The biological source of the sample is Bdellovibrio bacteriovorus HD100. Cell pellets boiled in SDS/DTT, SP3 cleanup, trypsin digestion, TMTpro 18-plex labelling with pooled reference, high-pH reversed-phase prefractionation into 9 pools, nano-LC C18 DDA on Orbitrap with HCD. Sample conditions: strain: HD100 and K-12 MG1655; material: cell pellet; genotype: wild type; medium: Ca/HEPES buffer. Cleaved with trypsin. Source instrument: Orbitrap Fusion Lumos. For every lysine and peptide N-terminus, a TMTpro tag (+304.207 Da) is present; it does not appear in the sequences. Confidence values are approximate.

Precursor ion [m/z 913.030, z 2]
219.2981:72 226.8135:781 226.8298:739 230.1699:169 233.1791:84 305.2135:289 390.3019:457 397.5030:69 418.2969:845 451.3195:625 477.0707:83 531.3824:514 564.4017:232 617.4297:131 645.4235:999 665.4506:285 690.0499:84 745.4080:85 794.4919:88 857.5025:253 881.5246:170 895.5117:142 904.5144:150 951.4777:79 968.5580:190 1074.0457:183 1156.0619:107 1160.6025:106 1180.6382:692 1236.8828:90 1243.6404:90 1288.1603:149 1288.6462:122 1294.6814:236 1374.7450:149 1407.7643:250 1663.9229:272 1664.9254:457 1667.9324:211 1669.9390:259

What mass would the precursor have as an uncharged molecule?
Result 1824.045 Da; calc: (m/z − 1.00728) × 2.

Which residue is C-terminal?
That is lysine (K).

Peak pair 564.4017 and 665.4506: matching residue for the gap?
The match is threonine (T): gap 101.0489, residue mass 101.0477.

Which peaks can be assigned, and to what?
305.2135 is tag ion, 390.3019 is a1, 418.2969 is b1, 451.3195 is y1, 531.3824 is b2, 564.4017 is y2, 617.4297 is a3, 645.4235 is b3, 665.4506 is y3, 794.4919 is y4, 857.5025 is b5, 881.5246 is y5, 904.5144 is prec-NH3²⁺, 968.5580 is y6, 1160.6025 is b8, 1180.6382 is y8, 1243.6404 is b9-H2O, 1294.6814 is y9, 1374.7450 is b10, 1407.7643 is y10

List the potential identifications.
#1 ILNPDSSETLK (firm)

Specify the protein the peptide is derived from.
Putative potassium/proton antiporter (kef, Q6MKW0), residues 711 to 721.

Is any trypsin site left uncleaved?
None present.